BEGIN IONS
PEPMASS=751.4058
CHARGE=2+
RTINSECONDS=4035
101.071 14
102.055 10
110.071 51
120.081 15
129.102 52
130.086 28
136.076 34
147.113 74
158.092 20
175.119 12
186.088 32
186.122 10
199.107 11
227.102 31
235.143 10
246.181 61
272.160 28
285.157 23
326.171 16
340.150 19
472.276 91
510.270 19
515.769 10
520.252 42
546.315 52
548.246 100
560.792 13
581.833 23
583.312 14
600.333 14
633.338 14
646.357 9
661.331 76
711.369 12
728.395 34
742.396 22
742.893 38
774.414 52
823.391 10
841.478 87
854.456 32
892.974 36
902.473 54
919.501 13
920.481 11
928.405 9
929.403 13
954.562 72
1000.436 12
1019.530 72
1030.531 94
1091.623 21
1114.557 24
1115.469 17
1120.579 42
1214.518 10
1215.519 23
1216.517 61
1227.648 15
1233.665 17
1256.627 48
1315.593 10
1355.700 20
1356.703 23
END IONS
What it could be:
1. [Gln->pyro-Glu]-QVEAHLLQQPEVK (99%)
Modifications: cyclisation to pyroglutamate on the N-terminus
Intensity explained: 68%
Bonds covered: 10 of 12
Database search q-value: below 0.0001
Observed mass: 1500.797 Da
Order taken from the database: Q1-V2, P10-E11
Interpreted peaks: y1 +K = 147.11 | y2 +V = 246.18 | y4 +PE = 472.28 | y5 +Q = 600.33 | y6 +Q = 728.40 | y7 +L = 841.48 | y8 +L = 954.56 | y9 +H = 1091.62 | y9^2+ = 546.32 | y10^2+ +A = 581.83 | y11^2+ +E = 646.36 | b3 +[Gln->pyro-Glu]-QVE = 340.15 | b5 +AH = 548.25 | b6 +L = 661.33 | b7 +L = 774.41 | b8 +Q = 902.47 | b9 +Q = 1030.53 | b9^2+ = 515.77 | b11 +PE = 1256.63 | b12 +V = 1355.70 | y1-H2O = 129.10 | y1-NH3 = 130.09 | y5-NH3 = 583.31 | y6-NH3 = 711.37 | a5 = 520.25 | a6 = 633.34 | parent-H2O^2+ = 742.40 | parent-NH3^2+ = 742.89 | PE-CO internal = 199.11 | PE internal = 227.10 | PEV internal = 326.17 | immonium Q = 101.07 | immonium E = 102.06 | immonium H = 110.07 | b12 isotope = 1356.70

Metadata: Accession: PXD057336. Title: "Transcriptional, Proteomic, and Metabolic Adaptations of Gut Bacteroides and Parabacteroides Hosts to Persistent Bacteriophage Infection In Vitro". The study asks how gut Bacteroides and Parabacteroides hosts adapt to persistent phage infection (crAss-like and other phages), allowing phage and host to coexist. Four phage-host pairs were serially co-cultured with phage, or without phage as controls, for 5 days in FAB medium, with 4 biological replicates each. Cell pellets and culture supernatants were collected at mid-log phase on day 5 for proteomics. Protease used: trypsin. Spectra from Orbitrap Exploris 480, fragmentation method HCD.